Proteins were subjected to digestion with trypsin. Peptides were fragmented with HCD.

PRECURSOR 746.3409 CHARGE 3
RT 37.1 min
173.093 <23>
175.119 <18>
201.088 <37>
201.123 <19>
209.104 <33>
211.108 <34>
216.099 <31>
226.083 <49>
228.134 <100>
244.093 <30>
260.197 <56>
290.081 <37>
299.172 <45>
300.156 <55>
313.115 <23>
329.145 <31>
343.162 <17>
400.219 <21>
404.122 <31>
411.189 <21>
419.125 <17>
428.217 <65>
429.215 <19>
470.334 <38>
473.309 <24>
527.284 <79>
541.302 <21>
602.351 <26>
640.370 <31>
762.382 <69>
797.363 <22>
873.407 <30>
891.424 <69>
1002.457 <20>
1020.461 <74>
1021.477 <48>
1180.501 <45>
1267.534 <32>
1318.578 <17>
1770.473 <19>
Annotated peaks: internal AE-CO = 173.093; internal AE = 201.088; b2-NH3 = 211.108; internal EN-CO = 216.099; internal EN-H2O = 226.083; b2 = 228.134; internal EN = 244.093; y2 = 260.197; internal C[+57.0215]E = 290.081; b3 = 299.172; internal AEV = 300.156; internal QAE = 329.145; internal ENV = 343.162; a4 = 400.219; internal C[+57.0215]EN = 404.122; b4-NH3 = 411.189; internal C[+57.0215]EE = 419.125; b4 = 428.217; y4 = 473.309; b5 = 527.284; y5 = 602.351; b6 = 640.370; y6 = 762.382; y7-H2O = 873.407; y7 = 891.424; y8-H2O = 1002.457; y8 = 1020.461; y9 = 1180.501; y10 = 1267.534
Candidate sequences:
1. VQAEVIENSSC[+57.0215]EEC[+57.0215]ENVIK (0.99)
PTMs: carbamidomethylation on C11 and carbamidomethylation on C14; Formula: C90H149N25O37S2; Intensity explained: 81%; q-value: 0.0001; Measured neutral mass: 2236.001 Da; Order not fixed by the main ion series: V1-Q2, E7-S9, N16-V17, I18-K19